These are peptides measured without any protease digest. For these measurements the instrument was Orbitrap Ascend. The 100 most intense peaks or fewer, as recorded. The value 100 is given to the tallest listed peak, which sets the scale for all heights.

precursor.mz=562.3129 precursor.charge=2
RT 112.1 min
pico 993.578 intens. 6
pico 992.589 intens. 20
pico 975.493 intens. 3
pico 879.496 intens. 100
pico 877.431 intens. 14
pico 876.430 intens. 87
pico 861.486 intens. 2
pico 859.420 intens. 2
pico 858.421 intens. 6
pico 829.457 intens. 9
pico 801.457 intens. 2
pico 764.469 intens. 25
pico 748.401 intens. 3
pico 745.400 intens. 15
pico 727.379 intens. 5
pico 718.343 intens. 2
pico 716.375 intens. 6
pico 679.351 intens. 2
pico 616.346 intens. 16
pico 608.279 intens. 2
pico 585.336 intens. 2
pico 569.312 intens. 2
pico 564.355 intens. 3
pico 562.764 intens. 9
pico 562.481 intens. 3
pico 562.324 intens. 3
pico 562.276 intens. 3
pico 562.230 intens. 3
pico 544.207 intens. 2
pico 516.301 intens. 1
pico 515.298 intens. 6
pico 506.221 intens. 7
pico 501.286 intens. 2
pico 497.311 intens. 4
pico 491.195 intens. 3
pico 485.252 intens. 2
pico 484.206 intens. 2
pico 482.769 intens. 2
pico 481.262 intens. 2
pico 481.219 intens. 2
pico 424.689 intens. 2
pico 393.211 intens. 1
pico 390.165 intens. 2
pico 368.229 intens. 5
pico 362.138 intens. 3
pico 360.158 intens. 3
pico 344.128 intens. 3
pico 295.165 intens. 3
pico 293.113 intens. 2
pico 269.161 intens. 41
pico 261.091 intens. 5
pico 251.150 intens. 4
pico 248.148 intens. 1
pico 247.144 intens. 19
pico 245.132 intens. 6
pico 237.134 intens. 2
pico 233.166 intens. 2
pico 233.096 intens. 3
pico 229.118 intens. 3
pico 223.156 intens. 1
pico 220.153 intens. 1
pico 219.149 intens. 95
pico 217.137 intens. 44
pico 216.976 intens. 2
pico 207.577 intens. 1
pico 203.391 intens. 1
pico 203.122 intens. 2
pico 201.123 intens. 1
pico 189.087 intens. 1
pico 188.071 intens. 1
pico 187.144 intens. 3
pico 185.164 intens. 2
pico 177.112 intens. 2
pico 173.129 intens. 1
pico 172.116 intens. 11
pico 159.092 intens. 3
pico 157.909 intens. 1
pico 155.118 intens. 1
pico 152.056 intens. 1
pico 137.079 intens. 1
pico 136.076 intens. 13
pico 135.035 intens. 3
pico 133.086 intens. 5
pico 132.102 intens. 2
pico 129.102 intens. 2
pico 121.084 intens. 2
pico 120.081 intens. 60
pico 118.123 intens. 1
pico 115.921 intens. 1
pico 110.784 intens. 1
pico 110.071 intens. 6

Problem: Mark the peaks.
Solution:
- 132.102: y1
- 295.165: y2
- 564.355: y4
- 764.469: y6
- 879.496: y7
- 992.589: y8
- 245.132: b2
- 360.158: b3
- 716.375: b6
- 829.457: b7
- 861.486: y7-H2O
- 975.493: b8-NH3
- 217.137: a2
- 136.076: Y immonium
- 137.079: Y immonium isotope

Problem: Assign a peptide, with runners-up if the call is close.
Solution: MLDSLRIYL [secure, 99%]
Probably co-isolated: FVMETFVHL/2 at m/z 561.79, with b2 247.144, y2 269.161, y3 368.229, y4 515.298, b5 608.279, y5 616.346, y7 876.430